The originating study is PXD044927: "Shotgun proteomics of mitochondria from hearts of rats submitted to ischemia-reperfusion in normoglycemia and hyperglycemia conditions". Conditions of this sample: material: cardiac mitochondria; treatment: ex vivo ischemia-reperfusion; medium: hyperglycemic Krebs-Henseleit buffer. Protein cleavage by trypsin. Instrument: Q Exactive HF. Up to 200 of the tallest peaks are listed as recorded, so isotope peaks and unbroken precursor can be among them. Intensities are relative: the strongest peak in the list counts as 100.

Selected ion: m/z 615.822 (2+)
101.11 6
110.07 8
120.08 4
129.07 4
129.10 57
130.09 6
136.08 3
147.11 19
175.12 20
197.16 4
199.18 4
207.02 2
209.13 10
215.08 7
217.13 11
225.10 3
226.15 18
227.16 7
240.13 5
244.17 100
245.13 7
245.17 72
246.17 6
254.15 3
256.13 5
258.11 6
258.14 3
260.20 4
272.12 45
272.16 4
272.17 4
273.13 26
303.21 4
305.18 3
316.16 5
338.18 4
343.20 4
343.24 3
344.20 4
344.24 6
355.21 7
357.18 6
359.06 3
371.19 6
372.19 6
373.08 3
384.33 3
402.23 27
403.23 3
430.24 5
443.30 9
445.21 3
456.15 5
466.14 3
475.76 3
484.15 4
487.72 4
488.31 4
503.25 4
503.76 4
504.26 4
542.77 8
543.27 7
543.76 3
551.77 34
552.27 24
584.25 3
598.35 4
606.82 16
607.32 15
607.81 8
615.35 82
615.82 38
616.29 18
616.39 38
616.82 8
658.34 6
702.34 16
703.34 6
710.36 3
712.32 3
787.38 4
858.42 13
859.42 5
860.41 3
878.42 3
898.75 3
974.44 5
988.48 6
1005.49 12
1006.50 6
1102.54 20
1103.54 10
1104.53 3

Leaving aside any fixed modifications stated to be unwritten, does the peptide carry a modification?
Yes, as follows: dioxidation on W7.

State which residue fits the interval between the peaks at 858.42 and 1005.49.
The residue mass of phenylalanine (F) is 147.07, which matches the gap of 147.07.

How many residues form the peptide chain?
A total of 9 residues.

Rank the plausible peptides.
- KPFAEHW[Dioxidation]RK: 90%

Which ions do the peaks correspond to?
{"147.11": "y1", "303.21": "y2", "658.34": "y4", "787.38": "y5", "858.42": "y6", "1005.49": "y7", "503.25": "y7^2", "1102.54": "y8", "551.77": "y8^2", "226.15": "b2", "710.36": "b6", "542.77": "b8^2", "129.10": "y1-H2O", "130.09": "y1-NH3", "504.26": "y3-NH3", "209.13": "b2-NH3", "355.21": "b3-H2O", "101.11": "a1", "606.82": "parent-H2O^2", "615.82": "parent^2", "316.16": "PFA internal", "445.21": "PFAE internal", "110.07": "imm H", "120.08": "imm F", "227.16": "b2 isotope", "543.27": "b8^2 isotope", "552.27": "y8^2 isotope", "607.32": "parent-H2O^2 isotope", "859.42": "y6 isotope", "1103.54": "y8 isotope"}

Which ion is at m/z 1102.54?
m/z 1102.54, ion y8, the last 8 residues (PFAEHWRK), charge 1+.

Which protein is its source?
Succinate dehydrogenase [ubiquinone] flavoprotein subunit, mitochondrial (Sdha, Q920L2), residues 608 to 616.

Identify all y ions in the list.
y1, y2, y4, y5, y6, y7 and y8.